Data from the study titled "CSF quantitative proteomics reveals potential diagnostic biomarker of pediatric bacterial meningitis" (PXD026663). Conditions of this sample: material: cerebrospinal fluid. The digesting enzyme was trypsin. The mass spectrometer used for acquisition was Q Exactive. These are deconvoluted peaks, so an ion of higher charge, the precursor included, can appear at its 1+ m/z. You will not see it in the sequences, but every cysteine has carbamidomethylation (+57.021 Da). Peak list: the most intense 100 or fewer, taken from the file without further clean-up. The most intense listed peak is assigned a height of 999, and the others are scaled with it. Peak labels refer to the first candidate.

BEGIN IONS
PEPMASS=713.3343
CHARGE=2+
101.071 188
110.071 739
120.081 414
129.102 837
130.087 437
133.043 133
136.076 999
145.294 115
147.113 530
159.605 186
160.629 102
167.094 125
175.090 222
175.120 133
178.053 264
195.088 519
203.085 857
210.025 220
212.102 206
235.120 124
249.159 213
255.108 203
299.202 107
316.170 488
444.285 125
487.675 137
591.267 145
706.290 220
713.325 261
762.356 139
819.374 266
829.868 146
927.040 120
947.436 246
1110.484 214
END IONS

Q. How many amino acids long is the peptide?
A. 11 residues.

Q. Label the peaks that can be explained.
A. 175.120 (y1 +R) | 591.267 (y4 +QQC) | 706.290 (y5 +D) | 819.374 (y6 +L) | 947.436 (y7 +Q) | 1110.484 (y8 +Y) | 203.085 (b2 +MA) | 316.170 (b3 +L) | 175.090 (a2) | 101.071 (immonium Q) | 133.043 (immonium C(cam)) | 136.076 (immonium Y)

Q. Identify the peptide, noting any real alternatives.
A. MALYQLDQQCR
Confidence: secure

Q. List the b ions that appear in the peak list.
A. b2 and b3.

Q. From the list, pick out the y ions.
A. y1, y4, y5, y6, y7 and y8.

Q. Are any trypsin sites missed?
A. Missed cleavages: none.